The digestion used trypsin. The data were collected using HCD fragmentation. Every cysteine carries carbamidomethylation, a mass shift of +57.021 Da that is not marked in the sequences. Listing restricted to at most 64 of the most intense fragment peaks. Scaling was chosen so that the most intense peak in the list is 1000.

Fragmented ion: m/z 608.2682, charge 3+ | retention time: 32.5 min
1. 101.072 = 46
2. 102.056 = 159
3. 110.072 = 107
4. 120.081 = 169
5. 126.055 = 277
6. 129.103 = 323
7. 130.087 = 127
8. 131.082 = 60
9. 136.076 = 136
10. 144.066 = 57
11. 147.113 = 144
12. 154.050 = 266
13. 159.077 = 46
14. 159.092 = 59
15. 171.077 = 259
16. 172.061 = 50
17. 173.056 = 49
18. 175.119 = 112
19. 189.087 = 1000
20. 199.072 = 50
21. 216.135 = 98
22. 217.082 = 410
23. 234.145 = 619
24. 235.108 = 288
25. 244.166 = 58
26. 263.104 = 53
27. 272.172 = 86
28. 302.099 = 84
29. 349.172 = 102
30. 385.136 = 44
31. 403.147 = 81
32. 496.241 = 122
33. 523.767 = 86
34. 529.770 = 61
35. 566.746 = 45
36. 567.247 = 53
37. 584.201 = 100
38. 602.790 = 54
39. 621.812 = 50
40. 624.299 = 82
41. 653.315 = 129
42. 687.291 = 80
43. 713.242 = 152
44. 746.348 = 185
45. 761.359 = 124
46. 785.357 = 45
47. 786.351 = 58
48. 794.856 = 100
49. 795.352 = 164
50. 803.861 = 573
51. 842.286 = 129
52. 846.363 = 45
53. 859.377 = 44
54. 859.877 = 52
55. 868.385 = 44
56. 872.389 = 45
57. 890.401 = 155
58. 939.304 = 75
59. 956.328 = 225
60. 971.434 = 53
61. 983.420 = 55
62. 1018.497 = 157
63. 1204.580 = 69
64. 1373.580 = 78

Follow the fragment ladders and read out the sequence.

The precursor, m/z 608.2682 with charge state 3+, has neutral mass 1821.783 Da.

With water plus a proton (19.018) as the starting point, the y ladder from the C-terminus reads:
y1 147.113: +128.095 = K
y2 234.145: +87.032 = S
y3 349.172: +115.027 = D
y4 496.241: +147.069 = F
y5 624.299: +128.058 = Q
y6 761.359: +137.060 = H
y7 890.401: +129.042 = E
y8 1018.497: +128.096 = K
y9 1204.580: +186.083 = W
Last y ion to whole peptide (MH+): 618.21 = a gap of unknown composition

Partial sequence: [618.21]WKEHQFDSK.

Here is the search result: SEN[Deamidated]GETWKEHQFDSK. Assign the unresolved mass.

SEN[Deamidated]GET accounts for the 618.21 gap (calc. 618.213).
Peptide mass: 1821.781 Da (calculated).

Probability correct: 99%
Peak annotations: 101.072 immonium Q; 102.056 immonium E; 110.072 immonium H; 120.081 immonium F; 129.103 y1-18; 130.087 y1-17; 147.113 y1; 159.092 immonium W; 173.056 N[Deamidated]G internal; 189.087 a2; 199.072 b2-18; 216.135 y2-18; 217.082 b2; 234.145 y2; 235.108 FD-28 internal; 263.104 FD internal; 302.099 EN[Deamidated]G internal; 349.172 y3; 403.147 N[Deamidated]GET internal; 496.241 y4; 602.790 y9^2; 624.299 y5; 653.315 y10^2; 746.348 y12^2; 761.359 y6; 794.856 y13-18^2; 795.352 y13-17^2; 803.861 y13^2; 859.377 y14-18^2; 859.877 y14-17^2; 868.385 y14^2; 872.389 y7-18; 890.401 y7; 1018.497 y8; 1204.580 y9